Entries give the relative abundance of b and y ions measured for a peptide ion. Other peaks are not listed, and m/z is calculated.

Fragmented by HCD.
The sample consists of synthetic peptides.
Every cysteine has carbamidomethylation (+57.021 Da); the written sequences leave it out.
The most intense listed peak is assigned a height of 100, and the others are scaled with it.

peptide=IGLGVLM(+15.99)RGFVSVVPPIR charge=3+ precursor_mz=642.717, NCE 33
171.113 18 b2
175.119 10 y1
241.658 15 y4^2
284.197 5 b3
291.192 2 y5^2
341.218 5 b4
385.256 9 y3
440.287 6 b5
457.268 1 b9^2
482.309 100 y4
530.802 4 b10^2
580.336 4 b11^2
581.377 34 y5
613.872 5 y11^2
623.852 4 b12^2
680.445 14 y6
687.390 10 y12^2
743.932 34 y13^2
767.477 48 y7
793.466 12 y14^2
821.977 59 y15^2
866.546 12 y8
878.519 14 y16^2
907.029 53 y17^2
913.529 2 b9
1013.614 1 y9
1060.597 8 b10
1070.636 5 y10
1159.666 3 b11
1246.698 2 b12
1345.766 2 b13

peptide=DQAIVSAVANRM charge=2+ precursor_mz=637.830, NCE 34
244.093 78 b2
306.159 2 y2
315.130 100 b3
420.202 6 y3
428.214 17 b4
491.239 15 y4
527.282 2 b5
590.308 14 y5
661.345 16 y6
748.377 63 y7
847.445 83 y8
960.530 23 y9
1031.567 21 y10

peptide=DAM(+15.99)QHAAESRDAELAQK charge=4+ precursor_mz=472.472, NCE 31
147.113 42 y1
187.071 31 b2
230.150 2 y4^2
275.171 12 y2
300.116 6 b5^2
334.107 6 b3
346.208 24 y3
430.221 16 y12^3
459.293 19 y4
475.908 32 y13^3
509.270 64 y9^2
518.594 6 y14^3
567.606 100 y15^3
573.791 34 y10^2
588.335 2 y5
591.285 26 y16^3
609.310 56 y11^2
644.828 81 y12^2
659.372 2 y6
713.358 54 y13^2
714.794 21 b13^2
771.336 9 b14^2
774.399 2 y7
777.387 7 y14^2

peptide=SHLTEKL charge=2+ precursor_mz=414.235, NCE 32
132.102 15 y1
225.098 100 b2
260.197 21 y2
338.182 33 b3
348.687 1 b6^2
370.719 11 y6^2
389.239 5 y3
439.230 12 b4
490.287 13 y4
568.273 10 b5
603.371 15 y5
696.367 3 b6

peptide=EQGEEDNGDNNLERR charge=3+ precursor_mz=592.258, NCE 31
166.114 2 y2^2
175.119 3 y1
258.108 5 b2
331.220 6 y2
344.198 1 y5^2
401.220 17 y6^2
458.733 2 y7^2
487.244 11 y8^2
544.266 39 y9^2
601.779 40 y10^2
666.300 54 y11^2
730.822 11 y12^2
759.332 100 y13^2
801.433 2 y6
823.362 1 y14^2

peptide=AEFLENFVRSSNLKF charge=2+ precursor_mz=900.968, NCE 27
166.086 26 y1
201.087 33 b2
294.181 100 y2
348.155 94 b3
407.265 18 y3
461.239 19 b4
697.839 26 b12^2
727.394 25 y12^2
754.381 46 b13^2
800.928 82 y13^2
851.473 30 y7
950.542 24 y8
1097.610 20 y9
1106.563 19 b9
1211.653 29 y10
1340.696 39 y11
1394.670 45 b12
1453.780 16 y12
1507.754 64 b13

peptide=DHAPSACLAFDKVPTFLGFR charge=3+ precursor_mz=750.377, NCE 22
253.093 44 b2
324.130 56 b3
706.835 33 b13^2
837.462 44 y7
963.501 100 y17^2
999.019 44 y18^2

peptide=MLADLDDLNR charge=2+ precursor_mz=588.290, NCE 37
175.119 38 y1
245.132 34 b2
289.162 5 y2
316.169 6 b3
402.246 39 y3
431.196 7 b4
517.273 46 y4
632.300 31 y5
745.384 53 y6
860.411 45 y7
931.448 100 y8
1044.532 18 y9

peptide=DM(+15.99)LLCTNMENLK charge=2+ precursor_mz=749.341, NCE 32
147.113 13 y1
260.197 8 y2
263.070 100 b2
374.240 14 y3
376.154 58 b3
489.238 5 b4
503.282 11 y4
505.226 3 y8^2
634.323 5 y5
748.366 9 y6
849.413 24 y7
1009.444 58 y8
1122.528 34 y9
1235.612 19 y10

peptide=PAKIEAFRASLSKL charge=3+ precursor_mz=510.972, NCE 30
132.102 79 y1
169.097 59 b2
260.197 27 y2
297.192 34 b3
347.229 14 y3
410.276 32 b4
457.266 3 b8^2
496.798 16 y9^2
536.301 26 b10^2
539.319 12 b5
561.319 48 y10^2
592.843 36 b11^2
617.861 78 y11^2
636.359 99 b12^2
681.909 100 y12^2
700.406 30 b13^2
717.427 85 y13^2
992.589 10 y9
1071.595 5 b10
1121.631 20 y10
1234.715 8 y11

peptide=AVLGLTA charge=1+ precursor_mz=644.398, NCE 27
171.113 6 b2
191.103 10 y2
284.197 15 b3
304.187 6 y3
341.218 53 b4
361.208 12 y4
454.302 100 b5
474.292 46 y5
555.350 59 b6

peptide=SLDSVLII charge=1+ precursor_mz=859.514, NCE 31
201.123 70 b2
245.186 16 y2
316.150 81 b3
403.182 81 b4
502.251 100 b5
615.335 100 b6
728.419 12 b7